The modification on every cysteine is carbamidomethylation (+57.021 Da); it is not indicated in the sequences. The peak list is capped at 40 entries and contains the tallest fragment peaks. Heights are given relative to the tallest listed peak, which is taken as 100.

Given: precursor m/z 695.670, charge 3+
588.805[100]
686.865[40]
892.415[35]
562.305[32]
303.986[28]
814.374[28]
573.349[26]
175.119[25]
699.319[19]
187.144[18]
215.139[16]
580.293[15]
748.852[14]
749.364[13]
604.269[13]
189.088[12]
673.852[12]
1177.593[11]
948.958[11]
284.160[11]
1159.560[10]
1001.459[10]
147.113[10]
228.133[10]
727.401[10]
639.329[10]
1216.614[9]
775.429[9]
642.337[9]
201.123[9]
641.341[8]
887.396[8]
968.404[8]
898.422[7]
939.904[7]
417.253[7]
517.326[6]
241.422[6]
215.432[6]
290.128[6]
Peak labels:
- 147.11: y1
- 417.25: y4
- 887.40: y8
- 1001.46: y9
- 699.32: y13++
- 748.85: y14++
- 814.37: y15++
- 892.42: y17++
- 948.96: y18++
- 189.09: b2
- 604.27: y11-H2O++
- 284.16: b3-H2O
- 639.33: b13-H2O++
Candidate: STIGVMVTASHNPEEDNGVK
Match confidence: probable, 90%
PTMs: none
Formula: C86H141N25O33S
Theoretical neutral mass: 2083.9844 Da
Share of listed intensity explained: 29%
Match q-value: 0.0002
From protein: Phosphoacetylglucosamine mutase (PGM3, A0A3Q1LUV2)
Location: 236-255
Measured neutral mass: 2083.988 Da

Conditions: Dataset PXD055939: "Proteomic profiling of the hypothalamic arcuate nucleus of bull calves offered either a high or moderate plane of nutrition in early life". Sample origin: Bos taurus. Sample details: material: hypothalamic arcuate nucleus. Proteins were subjected to digestion with trypsin. The instrument in this experiment was Q Exactive HF; ions were fragmented by HCD.